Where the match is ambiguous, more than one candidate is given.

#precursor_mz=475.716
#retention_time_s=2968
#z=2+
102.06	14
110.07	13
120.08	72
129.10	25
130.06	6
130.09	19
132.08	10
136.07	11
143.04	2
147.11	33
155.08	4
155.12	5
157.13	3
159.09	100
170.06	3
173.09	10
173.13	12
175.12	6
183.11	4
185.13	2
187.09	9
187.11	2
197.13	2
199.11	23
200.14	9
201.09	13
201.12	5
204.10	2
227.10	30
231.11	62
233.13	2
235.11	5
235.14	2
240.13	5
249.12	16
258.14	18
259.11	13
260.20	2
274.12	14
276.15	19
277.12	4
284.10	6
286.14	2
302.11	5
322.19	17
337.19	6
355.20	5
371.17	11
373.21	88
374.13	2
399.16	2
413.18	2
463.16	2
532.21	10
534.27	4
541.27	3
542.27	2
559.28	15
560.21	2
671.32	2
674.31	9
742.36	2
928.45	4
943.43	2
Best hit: EFDWPEK
Confidence in the match: secure, 99%
Alternative assignments: none
Mods: none
Matched intensity: 65%
Bonds covered: 5 of 6
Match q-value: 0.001
Neutral mass: 949.417 Da
Stretches of unproven order: E1-F2
Explained peaks: 147.11: y1, 276.15: y2, 373.21: y3, 559.28: y4, 674.31: y5, 277.12: b2, 129.10: y1-H2O, 130.09: y1-NH3, 258.14: y2-H2O, 355.20: y3-H2O, 541.27: y4-H2O, 259.11: b2-H2O, 374.13: b3-H2O, 560.21: b4-H2O, 102.06: a1, 249.12: a2, 199.11: internal PE-CO, 227.10: internal PE, 274.12: internal DW-CO, 302.11: internal DW, 399.16: internal DWP, 413.18: internal WPE, 120.08: immonium F, 159.09: immonium W

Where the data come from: The sample: material: cell pellet. The protein sample was treated with trypsin for digestion. Spectrometer: Q Exactive.